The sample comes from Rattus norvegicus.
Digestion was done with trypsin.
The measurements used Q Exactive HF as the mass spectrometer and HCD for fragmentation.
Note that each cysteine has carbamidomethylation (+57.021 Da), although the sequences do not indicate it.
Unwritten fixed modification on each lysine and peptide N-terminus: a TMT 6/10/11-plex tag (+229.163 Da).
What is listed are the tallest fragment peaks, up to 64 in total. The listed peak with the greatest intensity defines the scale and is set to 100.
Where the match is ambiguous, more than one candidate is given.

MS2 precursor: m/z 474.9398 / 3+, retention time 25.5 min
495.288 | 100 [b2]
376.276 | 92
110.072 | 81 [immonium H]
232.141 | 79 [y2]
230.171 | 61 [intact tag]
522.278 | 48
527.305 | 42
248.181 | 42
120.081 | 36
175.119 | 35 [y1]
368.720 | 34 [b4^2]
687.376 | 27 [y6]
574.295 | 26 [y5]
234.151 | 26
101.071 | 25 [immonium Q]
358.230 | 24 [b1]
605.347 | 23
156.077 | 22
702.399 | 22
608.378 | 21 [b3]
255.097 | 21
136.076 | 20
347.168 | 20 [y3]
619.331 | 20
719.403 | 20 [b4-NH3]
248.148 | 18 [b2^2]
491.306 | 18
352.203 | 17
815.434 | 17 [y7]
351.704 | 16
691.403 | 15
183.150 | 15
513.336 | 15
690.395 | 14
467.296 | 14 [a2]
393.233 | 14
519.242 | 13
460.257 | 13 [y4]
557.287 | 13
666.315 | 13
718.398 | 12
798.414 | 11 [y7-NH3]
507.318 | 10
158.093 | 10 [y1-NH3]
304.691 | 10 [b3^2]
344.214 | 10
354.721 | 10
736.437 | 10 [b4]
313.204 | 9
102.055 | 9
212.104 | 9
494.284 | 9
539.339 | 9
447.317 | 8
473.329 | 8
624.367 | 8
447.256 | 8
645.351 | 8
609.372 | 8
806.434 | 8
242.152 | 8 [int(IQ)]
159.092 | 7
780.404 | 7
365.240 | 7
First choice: QHIQINLN[Deamidated]GR - 99%
Precursor mass error: +2.4 ppm
Matched intensity: 47%
Bonds covered: 9 of 9
Protein: U6 small nuclear RNA (adenine-(43)-N(6))-methyltransferase (Mettl16, D3Z9M1)
Organism: Rattus norvegicus